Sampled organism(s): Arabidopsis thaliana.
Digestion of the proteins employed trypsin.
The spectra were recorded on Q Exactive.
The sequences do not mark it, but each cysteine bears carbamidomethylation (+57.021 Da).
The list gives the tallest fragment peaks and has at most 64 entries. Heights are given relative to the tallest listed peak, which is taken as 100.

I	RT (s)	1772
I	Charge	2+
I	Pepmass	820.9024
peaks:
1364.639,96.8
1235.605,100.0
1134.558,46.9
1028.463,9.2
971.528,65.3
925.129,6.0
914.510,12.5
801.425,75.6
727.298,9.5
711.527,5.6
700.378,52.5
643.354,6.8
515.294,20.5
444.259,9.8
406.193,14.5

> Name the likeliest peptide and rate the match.
YLETM(+31.99)GLTGQATAPR
ID confidence: 90%

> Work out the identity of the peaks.
406.19	b3
444.26	y4
515.29	y5
643.35	y6
700.38	y7
727.30	b6
801.43	y8
914.51	y9
971.53	y10
1134.56	y11
1235.61	y12
1364.64	y13

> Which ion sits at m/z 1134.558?
Ion: y11. m/z: 1134.558. Corresponds to the last 11 residues (MGLTGQATAPR), charge 1+.

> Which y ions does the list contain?
y4, y5, y6, y7, y8, y9, y10, y11, y12 and y13.

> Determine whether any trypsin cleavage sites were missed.
None were missed.

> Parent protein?
Uncharacterized aarF domain-containing protein kinase At5g05200, chloroplastic (At5g05200, Q9ASX5), residues 290 to 304 (other genes whose proteins hold it: 2).